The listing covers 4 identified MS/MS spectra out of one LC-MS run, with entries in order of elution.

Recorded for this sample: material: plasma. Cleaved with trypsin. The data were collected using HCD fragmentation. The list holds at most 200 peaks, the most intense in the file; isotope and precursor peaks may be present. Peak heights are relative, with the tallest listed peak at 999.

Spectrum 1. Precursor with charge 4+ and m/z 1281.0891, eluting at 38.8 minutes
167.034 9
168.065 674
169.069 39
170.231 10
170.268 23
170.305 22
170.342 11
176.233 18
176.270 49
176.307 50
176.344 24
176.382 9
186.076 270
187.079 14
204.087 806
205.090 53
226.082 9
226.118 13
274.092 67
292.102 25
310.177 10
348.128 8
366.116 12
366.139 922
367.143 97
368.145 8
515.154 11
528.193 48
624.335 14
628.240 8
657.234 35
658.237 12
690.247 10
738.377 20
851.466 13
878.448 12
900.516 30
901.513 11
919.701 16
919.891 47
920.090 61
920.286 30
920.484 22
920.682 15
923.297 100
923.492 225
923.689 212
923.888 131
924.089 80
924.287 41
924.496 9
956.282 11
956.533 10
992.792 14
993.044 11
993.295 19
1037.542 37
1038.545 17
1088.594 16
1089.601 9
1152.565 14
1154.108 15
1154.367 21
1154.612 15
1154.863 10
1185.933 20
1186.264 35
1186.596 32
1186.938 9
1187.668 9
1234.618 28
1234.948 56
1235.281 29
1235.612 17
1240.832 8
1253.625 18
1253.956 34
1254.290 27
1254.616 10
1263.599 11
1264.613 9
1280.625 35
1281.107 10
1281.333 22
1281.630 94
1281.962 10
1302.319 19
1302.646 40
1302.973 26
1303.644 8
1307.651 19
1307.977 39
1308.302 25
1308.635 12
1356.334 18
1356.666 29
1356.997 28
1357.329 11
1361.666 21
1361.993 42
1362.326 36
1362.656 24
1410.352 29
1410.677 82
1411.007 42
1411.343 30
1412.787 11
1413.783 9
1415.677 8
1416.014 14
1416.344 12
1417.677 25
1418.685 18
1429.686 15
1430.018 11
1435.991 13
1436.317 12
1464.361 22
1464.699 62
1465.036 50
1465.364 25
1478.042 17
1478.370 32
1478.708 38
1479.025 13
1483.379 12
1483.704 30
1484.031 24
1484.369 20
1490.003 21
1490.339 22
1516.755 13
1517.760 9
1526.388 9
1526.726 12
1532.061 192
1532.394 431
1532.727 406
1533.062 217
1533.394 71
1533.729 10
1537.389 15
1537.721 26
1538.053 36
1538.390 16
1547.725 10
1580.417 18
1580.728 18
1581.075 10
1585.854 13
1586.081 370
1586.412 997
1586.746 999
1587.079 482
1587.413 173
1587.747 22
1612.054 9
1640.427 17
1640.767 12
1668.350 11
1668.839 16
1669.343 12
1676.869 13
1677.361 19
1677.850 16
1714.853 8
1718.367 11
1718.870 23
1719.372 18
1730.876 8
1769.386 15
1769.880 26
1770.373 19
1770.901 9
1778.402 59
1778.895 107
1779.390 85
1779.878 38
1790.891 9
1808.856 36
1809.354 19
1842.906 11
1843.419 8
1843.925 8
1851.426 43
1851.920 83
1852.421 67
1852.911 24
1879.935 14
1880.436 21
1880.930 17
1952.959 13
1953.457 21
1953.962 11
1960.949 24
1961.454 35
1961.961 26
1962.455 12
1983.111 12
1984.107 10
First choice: EEQFNSTFRVVSVLTVVHQDWLNGKEYK, glycosylated (about 1769 Da of glycan, composition uncertain)
ID confidence: 90%
Peak labels: 366.139 (oxonium HexHexNAc) | 204.087 (oxonium HexNAc) | 168.065 (oxonium HexNAc-2H2O) | 186.076 (oxonium HexNAc-H2O) | 1778.895 (Y1++ M+1) | 367.143 (oxonium HexHexNAc M+1) | 1779.390 (Y1++ M+2) | 1851.920 (Y1+Fuc++ M+1) | 1852.421 (Y1+Fuc++ M+2) | 1778.402 (Y1++) | 1234.948 (Y1+Fuc+++ M+1) | 205.090 (oxonium HexNAc M+1) | 528.193 (oxonium Hex2HexNAc) | 1851.426 (Y1+Fuc++) | 1361.993 (Y4+++ M+1) | 1302.646 (Y2+Fuc+++ M+1) | 169.069 (oxonium HexNAc-2H2O M+1) | 1307.977 (Y3+++ M+1) | 1779.878 (Y1++ M+3) | 1037.542 (y8) | 1362.326 (Y4+++ M+2) | 1186.264 (Y1+++ M+1) | 1961.454 (Y3++ M+1) | 1253.956 (Y2+++ M+1) | 1186.596 (Y1+++ M+2) | 1235.281 (Y1+Fuc+++ M+2) | 1234.618 (Y1+Fuc+++) | 1254.290 (Y2+++ M+2) | 1302.973 (Y2+Fuc+++ M+2) | 1961.961 (Y3++ M+2) | 1417.677 (y11) | 1308.302 (Y3+++ M+2) | 1362.656 (Y4+++ M+3) | 1960.949 (Y3++) | 1852.911 (Y1+Fuc++ M+3) | 1880.436 (Y2++ M+1) | 1953.457 (Y2+Fuc++ M+1) | 1361.666 (Y4+++) | 1185.933 (Y1+++) | 738.377 (y6) | 1677.361 (Y0++ M+1) | 1302.319 (Y2+Fuc+++) | 1307.651 (Y3+++) | 1253.625 (Y2+++) | 1418.685 (y11 M+1) | 1880.930 (Y2++ M+2) | 1235.612 (Y1+Fuc+++ M+3) | 1038.545 (y8 M+1) | 1677.850 (Y0++ M+2) | 187.079 (oxonium HexNAc-H2O M+1) | 1152.565 (y9) | 624.335 (y5) | 1879.935 (Y2++) | 1516.755 (y12) | 1676.869 (Y0++) | 1952.959 (Y2+Fuc++) | 851.466 (y7) | 1962.455 (Y3++ M+3) | 1308.635 (Y3+++ M+3) | 1263.599 (y10-NH3) | 1953.962 (Y2+Fuc++ M+2) | 310.177 (y2) | 1254.616 (Y2+++ M+3) | 1517.760 (y12 M+1) | 1264.613 (y10-NH3 M+1) | 1186.938 (Y1+++ M+3) | 368.145 (oxonium HexHexNAc M+2)

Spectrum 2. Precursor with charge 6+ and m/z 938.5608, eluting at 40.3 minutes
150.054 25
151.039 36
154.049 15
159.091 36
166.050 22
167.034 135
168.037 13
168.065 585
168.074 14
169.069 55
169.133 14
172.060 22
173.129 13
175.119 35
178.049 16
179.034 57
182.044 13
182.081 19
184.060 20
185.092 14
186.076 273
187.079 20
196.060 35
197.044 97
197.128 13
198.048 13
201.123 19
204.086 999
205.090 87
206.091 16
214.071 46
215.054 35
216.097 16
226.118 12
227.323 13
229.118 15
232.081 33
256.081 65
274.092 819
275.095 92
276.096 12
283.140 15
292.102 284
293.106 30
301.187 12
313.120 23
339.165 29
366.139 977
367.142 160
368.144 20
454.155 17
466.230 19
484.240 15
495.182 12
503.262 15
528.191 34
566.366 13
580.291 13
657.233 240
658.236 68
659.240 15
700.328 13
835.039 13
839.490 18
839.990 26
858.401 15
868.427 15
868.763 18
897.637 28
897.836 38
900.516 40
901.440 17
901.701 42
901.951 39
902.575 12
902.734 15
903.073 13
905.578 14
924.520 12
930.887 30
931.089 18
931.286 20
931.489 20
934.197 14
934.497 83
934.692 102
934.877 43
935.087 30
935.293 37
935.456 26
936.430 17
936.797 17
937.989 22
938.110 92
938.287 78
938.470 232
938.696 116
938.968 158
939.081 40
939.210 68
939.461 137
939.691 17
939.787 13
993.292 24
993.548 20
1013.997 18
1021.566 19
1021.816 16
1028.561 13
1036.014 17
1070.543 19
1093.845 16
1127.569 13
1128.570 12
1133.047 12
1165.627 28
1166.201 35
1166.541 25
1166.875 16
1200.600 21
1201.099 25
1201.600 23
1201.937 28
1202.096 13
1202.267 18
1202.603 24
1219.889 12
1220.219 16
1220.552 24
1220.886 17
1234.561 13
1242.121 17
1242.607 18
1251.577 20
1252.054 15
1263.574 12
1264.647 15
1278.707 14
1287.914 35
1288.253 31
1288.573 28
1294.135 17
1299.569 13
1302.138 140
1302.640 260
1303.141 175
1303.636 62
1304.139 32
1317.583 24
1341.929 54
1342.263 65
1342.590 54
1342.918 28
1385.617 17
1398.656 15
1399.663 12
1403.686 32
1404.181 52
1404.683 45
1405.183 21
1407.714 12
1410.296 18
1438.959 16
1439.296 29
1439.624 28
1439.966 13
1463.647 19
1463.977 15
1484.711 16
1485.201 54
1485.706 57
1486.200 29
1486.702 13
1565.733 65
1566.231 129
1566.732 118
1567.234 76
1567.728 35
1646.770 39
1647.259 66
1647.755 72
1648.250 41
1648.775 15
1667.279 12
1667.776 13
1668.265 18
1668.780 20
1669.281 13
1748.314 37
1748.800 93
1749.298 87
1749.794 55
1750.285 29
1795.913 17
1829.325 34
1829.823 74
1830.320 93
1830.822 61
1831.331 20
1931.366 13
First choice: FN[+3226.1323]LTETSEAEIHQSFQHLLR
ID confidence: 90%
Peak labels: 204.086 (oxonium HexNAc) | 366.139 (oxonium HexHexNAc) | 274.092 (oxonium NeuAc-H2O) | 168.065 (oxonium HexNAc-2H2O) | 292.102 (oxonium NeuAc) | 186.076 (oxonium HexNAc-H2O) | 1302.640 (Y1++ M+1) | 657.233 (oxonium HexHexNAcNeuAc) | 1303.141 (Y1++ M+2) | 367.142 (oxonium HexHexNAc M+1) | 1302.138 (Y1++) | 1566.231 (Y4++ M+1) | 1566.732 (Y4++ M+2) | 275.095 (oxonium NeuAc-H2O M+1) | 205.090 (oxonium HexNAc M+1) | 1567.234 (Y4++ M+3) | 1647.755 (Y5++ M+2) | 658.236 (oxonium HexHexNAcNeuAc M+1) | 1647.259 (Y5++ M+1) | 1565.733 (Y4++) | 1303.636 (Y1++ M+3) | 1485.706 (Y3++ M+2) | 169.069 (oxonium HexNAc-2H2O M+1) | 1485.201 (Y3++ M+1) | 1404.181 (Y2++ M+1) | 1404.683 (Y2++ M+2) | 1648.250 (Y5++ M+3) | 900.516 (y7) | 1646.770 (Y5++) | 175.119 (y1) | 528.191 (oxonium Hex2HexNAc) | 1403.686 (Y2++) | 293.106 (oxonium NeuAc M+1) | 1486.200 (Y3++ M+3) | 1165.627 (y9) | 1201.099 (Y0++ M+1) | 1201.600 (Y0++ M+2) | 1405.183 (Y2++ M+3) | 1200.600 (Y0++) | 187.079 (oxonium HexNAc-H2O M+1) | 368.144 (oxonium HexHexNAc M+2) | 868.763 (Y1+++ M+1) | 1795.913 (y15) | 1484.711 (Y3++) | 206.091 (oxonium HexNAc M+2) | 216.097 (int(QS)) | 868.427 (Y1+++) | 659.240 (oxonium HexHexNAcNeuAc M+2) | 1278.707 (y10) | 1202.096 (Y0++ M+3) | 276.096 (oxonium NeuAc-H2O M+2)

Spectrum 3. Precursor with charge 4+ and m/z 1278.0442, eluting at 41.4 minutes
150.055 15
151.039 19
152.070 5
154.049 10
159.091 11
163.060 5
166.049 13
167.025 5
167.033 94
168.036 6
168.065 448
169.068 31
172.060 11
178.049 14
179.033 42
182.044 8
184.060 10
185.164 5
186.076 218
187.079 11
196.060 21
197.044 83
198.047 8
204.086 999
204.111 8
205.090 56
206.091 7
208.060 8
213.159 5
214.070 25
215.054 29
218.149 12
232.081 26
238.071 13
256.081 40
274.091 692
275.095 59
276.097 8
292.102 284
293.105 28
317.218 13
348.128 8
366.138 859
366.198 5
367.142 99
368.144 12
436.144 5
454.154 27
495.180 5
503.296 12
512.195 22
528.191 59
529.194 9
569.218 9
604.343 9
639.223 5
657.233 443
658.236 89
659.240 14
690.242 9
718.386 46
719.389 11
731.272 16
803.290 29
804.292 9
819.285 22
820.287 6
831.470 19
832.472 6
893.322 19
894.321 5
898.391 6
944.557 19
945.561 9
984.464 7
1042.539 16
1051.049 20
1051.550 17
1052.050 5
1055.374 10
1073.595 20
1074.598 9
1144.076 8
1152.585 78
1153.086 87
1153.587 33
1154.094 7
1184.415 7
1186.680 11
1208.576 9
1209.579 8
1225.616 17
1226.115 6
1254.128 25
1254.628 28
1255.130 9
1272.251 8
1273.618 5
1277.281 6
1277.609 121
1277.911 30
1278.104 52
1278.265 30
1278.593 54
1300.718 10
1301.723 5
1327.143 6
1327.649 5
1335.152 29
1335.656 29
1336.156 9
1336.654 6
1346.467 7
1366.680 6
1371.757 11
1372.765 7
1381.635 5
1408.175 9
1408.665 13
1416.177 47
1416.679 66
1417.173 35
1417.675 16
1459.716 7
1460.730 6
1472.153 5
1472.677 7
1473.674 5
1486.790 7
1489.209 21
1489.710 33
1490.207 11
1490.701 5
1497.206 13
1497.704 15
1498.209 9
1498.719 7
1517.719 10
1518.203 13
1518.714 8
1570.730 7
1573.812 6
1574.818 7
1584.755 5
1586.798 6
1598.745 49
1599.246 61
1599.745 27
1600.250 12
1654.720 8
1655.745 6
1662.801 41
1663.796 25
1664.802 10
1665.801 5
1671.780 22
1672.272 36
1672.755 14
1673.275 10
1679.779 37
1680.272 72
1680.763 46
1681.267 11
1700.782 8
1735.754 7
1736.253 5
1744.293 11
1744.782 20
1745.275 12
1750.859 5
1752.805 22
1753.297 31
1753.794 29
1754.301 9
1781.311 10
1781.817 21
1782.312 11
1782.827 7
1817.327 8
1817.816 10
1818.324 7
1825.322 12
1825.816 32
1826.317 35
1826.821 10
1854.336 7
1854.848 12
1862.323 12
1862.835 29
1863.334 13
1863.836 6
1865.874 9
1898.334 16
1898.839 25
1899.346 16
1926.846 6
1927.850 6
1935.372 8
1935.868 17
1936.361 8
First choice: VLSN[+3007.0580]NSDANLELINTWVAK isolated at M+1
ID confidence: 90%
Peak labels: 204.086 (oxonium HexNAc) | 366.138 (oxonium HexHexNAc) | 274.091 (oxonium NeuAc-H2O) | 168.065 (oxonium HexNAc-2H2O) | 657.233 (oxonium HexHexNAcNeuAc) | 292.102 (oxonium NeuAc) | 186.076 (oxonium HexNAc-H2O) | 367.142 (oxonium HexHexNAc M+1) | 658.236 (oxonium HexHexNAcNeuAc M+1) | 1153.086 (Y1++ M+1) | 1152.585 (Y1++) | 1416.679 (Y4++ M+1) | 528.191 (oxonium Hex2HexNAc) | 275.095 (oxonium NeuAc-H2O M+1) | 205.090 (oxonium HexNAc M+1) | 1416.177 (Y4++) | 718.386 (y6) | 1417.173 (Y4++ M+2) | 1153.587 (Y1++ M+2) | 169.068 (oxonium HexNAc-2H2O M+1) | 1335.152 (Y3++) | 1335.656 (Y3++ M+1) | 1254.628 (Y2++ M+1) | 293.105 (oxonium NeuAc M+1) | 1254.128 (Y2++) | 512.195 (oxonium HexHexNAcFuc) | 1073.595 (y9) | 1051.049 (Y0++) | 944.557 (y8) | 831.470 (y7) | 1051.550 (Y0++ M+1) | 1225.616 (Y1+Fuc++) | 1417.675 (Y4++ M+3) | 1497.704 (Y5++ M+1) | 659.240 (oxonium HexHexNAcNeuAc M+2) | 1497.206 (Y5++) | 317.218 (y3) | 503.296 (y4) | 218.149 (y2) | 368.144 (oxonium HexHexNAc M+2) | 187.079 (oxonium HexNAc-H2O M+1) | 159.091 (imm(W)) | 1186.680 (y10) | 1371.757 (y12) | 719.389 (y6 M+1) | 1300.718 (y11) | 1255.130 (Y2++ M+2) | 1498.209 (Y5++ M+2) | 529.194 (oxonium Hex2HexNAc M+1) | 1074.598 (y9 M+1) | 1336.156 (Y3++ M+2) | 945.561 (y8 M+1) | 276.097 (oxonium NeuAc-H2O M+2) | 1372.765 (y12 M+1) | 1154.094 (Y1++ M+3) | 1498.719 (Y5++ M+3) | 206.091 (oxonium HexNAc M+2) | 832.472 (y7 M+1) | 1336.654 (Y3++ M+3) | 1226.115 (Y1+Fuc++ M+1) | 1052.050 (Y0++ M+2) | 1301.723 (y11 M+1)

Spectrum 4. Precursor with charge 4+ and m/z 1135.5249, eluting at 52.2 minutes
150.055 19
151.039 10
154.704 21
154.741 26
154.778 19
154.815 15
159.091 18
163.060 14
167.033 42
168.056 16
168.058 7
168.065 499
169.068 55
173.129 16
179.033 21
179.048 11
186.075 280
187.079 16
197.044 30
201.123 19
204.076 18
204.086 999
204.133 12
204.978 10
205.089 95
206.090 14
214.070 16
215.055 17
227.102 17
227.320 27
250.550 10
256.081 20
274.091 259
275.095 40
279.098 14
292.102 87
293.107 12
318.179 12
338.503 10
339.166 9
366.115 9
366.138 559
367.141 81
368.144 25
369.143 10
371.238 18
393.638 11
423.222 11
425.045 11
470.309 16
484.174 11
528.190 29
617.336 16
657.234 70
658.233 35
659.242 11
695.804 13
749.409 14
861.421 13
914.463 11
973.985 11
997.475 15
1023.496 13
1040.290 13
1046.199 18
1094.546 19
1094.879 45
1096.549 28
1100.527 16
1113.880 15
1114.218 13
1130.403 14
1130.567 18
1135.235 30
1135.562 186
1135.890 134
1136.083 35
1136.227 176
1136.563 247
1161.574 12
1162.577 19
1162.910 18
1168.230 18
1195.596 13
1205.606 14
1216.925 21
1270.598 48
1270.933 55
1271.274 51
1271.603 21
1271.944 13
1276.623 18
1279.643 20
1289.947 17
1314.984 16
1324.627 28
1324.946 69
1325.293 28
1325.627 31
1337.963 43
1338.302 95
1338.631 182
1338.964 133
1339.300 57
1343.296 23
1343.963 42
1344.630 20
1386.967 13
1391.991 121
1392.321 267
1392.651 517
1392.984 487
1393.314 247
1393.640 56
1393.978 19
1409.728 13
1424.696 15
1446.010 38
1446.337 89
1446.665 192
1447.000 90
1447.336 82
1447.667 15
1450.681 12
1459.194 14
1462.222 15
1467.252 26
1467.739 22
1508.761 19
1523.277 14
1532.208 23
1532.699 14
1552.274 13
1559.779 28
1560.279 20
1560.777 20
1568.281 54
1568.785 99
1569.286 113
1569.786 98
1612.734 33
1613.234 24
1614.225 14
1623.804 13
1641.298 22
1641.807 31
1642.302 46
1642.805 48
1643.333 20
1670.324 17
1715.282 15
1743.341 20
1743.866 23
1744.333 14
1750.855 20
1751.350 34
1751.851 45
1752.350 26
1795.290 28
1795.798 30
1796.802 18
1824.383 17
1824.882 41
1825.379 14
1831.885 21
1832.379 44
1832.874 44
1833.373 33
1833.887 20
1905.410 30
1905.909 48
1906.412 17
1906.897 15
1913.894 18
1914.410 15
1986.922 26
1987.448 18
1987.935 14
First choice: EEQFNSTFRVVSVLTVVHQDWLNGK carrying about 1607 Da of N-glycan of unsettled composition
ID confidence: 90%
Peak labels: 204.086 (oxonium HexNAc) | 366.138 (oxonium HexHexNAc) | 168.065 (oxonium HexNAc-2H2O) | 186.075 (oxonium HexNAc-H2O) | 1569.286 (Y1++ M+2) | 1568.785 (Y1++ M+1) | 1569.786 (Y1++ M+3) | 205.089 (oxonium HexNAc M+1) | 367.141 (oxonium HexHexNAc M+1) | 169.068 (oxonium HexNAc-2H2O M+1) | 1568.281 (Y1++) | 1642.805 (Y1+Fuc++ M+3) | 1642.302 (Y1+Fuc++ M+2) | 1094.879 (Y1+Fuc+++ M+1) | 1751.851 (Y3++ M+2) | 1832.379 (Y4++ M+1) | 1832.874 (Y4++ M+2) | 1751.350 (Y3++ M+1) | 1833.373 (Y4++ M+3) | 1641.807 (Y1+Fuc++ M+1) | 528.190 (oxonium Hex2HexNAc) | 1096.549 (y9) | 1752.350 (Y3++ M+3) | 368.144 (oxonium HexHexNAc M+2) | 1641.298 (Y1+Fuc++) | 1831.885 (Y4++) | 1279.643 (y11-NH3) | 1750.855 (Y3++) | 1094.546 (Y1+Fuc+++) | 201.123 (int(TV)) | 159.091 (imm(W)) | 617.336 (y5) | 187.079 (oxonium HexNAc-H2O M+1) | 173.129 (int(TV-CO)) | 997.475 (y8) | 1424.696 (b12) | 206.090 (oxonium HexNAc M+2) | 1409.728 (y12) | 204.133 (y2) | 318.179 (y3)